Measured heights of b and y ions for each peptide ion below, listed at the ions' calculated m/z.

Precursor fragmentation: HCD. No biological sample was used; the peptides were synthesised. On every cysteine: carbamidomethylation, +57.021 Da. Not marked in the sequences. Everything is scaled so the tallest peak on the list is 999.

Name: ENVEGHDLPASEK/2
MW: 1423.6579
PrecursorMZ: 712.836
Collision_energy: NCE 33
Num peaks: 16
147.113 370 y(1)
244.093 899 b(2)
276.155 140 y(2)
343.161 150 b(3)
363.187 330 y(3)
448.727 80 y(8)^2
477.238 120 y(9)^2
531.277 999 y(5)
591.293 90 y(11)^2
644.361 270 y(6)
759.388 190 y(7)
781.311 130 b(7)
894.395 200 b(8)
896.447 210 y(8)
953.469 270 y(9)
1082.511 110 y(10)

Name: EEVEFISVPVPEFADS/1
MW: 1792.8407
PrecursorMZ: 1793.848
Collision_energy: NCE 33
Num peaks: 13
221.077 50 y(2)
259.092 160 b(2)
358.161 190 b(3)
439.182 120 y(4)
487.203 170 b(4)
568.225 10 y(5)
634.272 130 b(5)
665.278 999 y(6)
747.356 40 b(6)
764.346 40 y(7)
834.388 20 b(7)
861.399 180 y(8)
960.467 20 y(9)

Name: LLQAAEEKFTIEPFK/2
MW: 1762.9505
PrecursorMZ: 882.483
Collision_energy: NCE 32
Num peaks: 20
147.113 410 y(1)
227.175 250 b(2)
294.181 220 y(2)
355.234 330 b(3)
391.234 999 y(3)
426.271 140 b(4)
497.308 70 b(5)
520.277 150 y(4)
669.851 60 y(11)^2
705.369 100 y(12)^2
734.408 100 y(6)
769.398 210 y(13)^2
825.940 220 y(14)^2
881.477 240 y(7)
1009.572 150 y(8)
1138.614 200 y(9)
1267.657 250 y(10)
1338.694 260 y(11)
1373.731 140 b(12)
1409.731 300 y(12)